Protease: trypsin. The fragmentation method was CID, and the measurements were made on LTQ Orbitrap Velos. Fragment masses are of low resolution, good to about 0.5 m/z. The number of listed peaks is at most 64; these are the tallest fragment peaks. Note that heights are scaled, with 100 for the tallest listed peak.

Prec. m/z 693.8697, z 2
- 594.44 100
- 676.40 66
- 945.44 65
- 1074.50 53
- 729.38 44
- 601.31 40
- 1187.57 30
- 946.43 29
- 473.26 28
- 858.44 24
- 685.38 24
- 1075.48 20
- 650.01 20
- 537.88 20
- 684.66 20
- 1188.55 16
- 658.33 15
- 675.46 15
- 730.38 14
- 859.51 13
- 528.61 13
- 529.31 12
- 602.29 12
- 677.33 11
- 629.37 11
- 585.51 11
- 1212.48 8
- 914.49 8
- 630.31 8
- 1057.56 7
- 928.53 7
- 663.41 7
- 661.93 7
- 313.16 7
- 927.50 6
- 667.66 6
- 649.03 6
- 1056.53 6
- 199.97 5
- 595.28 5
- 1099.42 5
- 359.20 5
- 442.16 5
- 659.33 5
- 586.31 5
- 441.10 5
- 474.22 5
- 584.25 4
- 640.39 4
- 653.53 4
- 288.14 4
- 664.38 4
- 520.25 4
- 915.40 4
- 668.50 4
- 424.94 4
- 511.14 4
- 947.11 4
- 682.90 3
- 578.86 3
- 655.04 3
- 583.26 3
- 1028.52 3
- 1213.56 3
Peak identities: [(288.14, "y2"), (359.20, "y3"), (473.26, "y4"), (601.31, "y5"), (729.38, "y6"), (858.44, "y7"), (945.44, "y8"), (1074.50, "y9"), (537.88, "y9 2+"), (1187.57, "y10"), (594.44, "y10 2+"), (199.97, "b2"), (313.16, "b3"), (442.16, "b4"), (529.31, "b5"), (914.49, "b8"), (1028.52, "b9"), (1099.42, "b10"), (1212.48, "b11"), (583.26, "y5-H2O"), (584.25, "y5-NH3"), (927.50, "y8-H2O"), (928.53, "y8-NH3"), (1056.53, "y9-H2O"), (1057.56, "y9-NH3"), (585.51, "y10-H2O 2+"), (511.14, "b5-H2O"), (640.39, "b6-H2O"), (658.33, "b6 or y11 2+"), (684.66, "p-H2O 2+"), (474.22, "y4 iso1"), (602.29, "y5 iso1"), (730.38, "y6 iso1"), (859.51, "y7 iso1"), (915.40, "b8 iso1"), (946.43, "y8 iso1"), (1075.48, "y9 iso1"), (1188.55, "y10 iso1"), (1213.56, "b11 iso1")]
Proposed peptide: AQIESEKQNAIR [high]
Modifications: none
Mass error: -1.0 ppm
Order not fixed by the main ion series: A1-Q2